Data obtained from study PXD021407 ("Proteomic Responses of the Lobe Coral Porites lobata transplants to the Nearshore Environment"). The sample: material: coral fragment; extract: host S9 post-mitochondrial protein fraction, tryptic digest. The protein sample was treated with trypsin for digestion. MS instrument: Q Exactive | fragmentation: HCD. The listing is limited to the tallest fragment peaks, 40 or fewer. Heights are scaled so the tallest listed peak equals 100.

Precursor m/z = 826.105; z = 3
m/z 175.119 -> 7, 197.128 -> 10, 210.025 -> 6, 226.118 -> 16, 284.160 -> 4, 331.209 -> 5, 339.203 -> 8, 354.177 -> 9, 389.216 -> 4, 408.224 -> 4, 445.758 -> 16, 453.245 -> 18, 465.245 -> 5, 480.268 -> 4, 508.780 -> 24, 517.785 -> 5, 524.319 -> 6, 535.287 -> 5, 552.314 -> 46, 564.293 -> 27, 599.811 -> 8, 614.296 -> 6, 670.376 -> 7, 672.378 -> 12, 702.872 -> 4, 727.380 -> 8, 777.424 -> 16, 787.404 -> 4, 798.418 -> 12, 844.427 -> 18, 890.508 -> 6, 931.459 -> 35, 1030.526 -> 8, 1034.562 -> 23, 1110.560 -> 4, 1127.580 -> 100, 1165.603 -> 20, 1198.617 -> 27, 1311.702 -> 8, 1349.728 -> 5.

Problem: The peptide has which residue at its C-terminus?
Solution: Arginine (R).

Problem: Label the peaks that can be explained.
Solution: y1 +R 175.119, y3 +GV 331.209, y6 +NNL 672.378, y7 +D 787.404, y8 +G 844.427, y9 +S 931.459, y10 +V 1030.526, y11 +P 1127.580, y11 2+ 564.293, y12 +A 1198.617, y12 2+ 599.811, y13 +I 1311.702, b2 +PQ 226.118, b4 +GA 354.177, b5 +V 453.245, b6 +V 552.314, b8 +PQ 777.424, b9 +I 890.508, b11 +SG 1034.562, b12 +M 1165.603, b14 +IA 1349.728, y11-NH3 1110.560, b6-NH3 535.287, a6 524.319, int. VP 197.128, int. PVS 284.160, int. PQI 339.203, int. PQISGM 614.296

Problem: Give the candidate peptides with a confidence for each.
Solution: PQGAVVPQISGMIAPVSGDNNLGVR [very strong]

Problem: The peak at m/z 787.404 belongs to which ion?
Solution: The peak at m/z 787.404 is y7: the last 7 residues (DNNLGVR), charge 1+.

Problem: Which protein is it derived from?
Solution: PDZ domain-containing protein (PLOB_00027913, A0ABN8NTI1), residues 79 to 103.

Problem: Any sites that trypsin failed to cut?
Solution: No site was missed.